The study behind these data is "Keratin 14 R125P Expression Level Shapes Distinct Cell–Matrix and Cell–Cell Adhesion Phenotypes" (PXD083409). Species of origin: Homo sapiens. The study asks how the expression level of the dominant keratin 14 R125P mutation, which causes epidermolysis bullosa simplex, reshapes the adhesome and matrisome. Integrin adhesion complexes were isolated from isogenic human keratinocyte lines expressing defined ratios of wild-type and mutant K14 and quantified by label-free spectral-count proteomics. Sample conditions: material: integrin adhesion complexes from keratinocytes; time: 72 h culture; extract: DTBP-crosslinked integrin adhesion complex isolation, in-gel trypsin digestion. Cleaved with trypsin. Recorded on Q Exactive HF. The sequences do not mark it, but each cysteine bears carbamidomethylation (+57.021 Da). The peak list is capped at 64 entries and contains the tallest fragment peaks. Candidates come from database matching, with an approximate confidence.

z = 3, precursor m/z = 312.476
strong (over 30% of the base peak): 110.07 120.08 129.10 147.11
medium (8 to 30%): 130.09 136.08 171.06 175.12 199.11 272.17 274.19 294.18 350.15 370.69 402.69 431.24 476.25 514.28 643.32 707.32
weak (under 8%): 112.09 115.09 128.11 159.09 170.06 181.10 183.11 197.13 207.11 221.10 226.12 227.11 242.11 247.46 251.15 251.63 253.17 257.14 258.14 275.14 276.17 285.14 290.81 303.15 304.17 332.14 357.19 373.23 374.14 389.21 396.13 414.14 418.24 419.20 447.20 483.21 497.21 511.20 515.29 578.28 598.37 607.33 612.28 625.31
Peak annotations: 110.07: immonium H, 120.08: immonium F, 129.10: y1-H2O, 130.09: y1-NH3, 147.11: y1, 276.17: y2-H2O, 294.18: y2, 370.69: y6-CH4SO²⁺, 374.14: int(PEM[Oxidation]), 402.69: y6²⁺, 414.14: int(EM[Oxidation]H), 431.24: y3, 511.20: int(PEM[Oxidation]H), 514.28: y4-CH4SO, 578.28: y4, 643.32: y5-CH4SO, 707.32: y5
Peptide matches:
1. MPEM[Oxidation]HFK: 99%
PTMs: oxidation on M4 | Calculated mass: 934.4041 Da | Share of listed intensity explained: 54% | Bond coverage: 6 of 6 | Source protein: Neuroblast differentiation-associated protein AHNAK (AHNAK, Q09666) | Protein's organism: Homo sapiens | Stretches of unproven order: none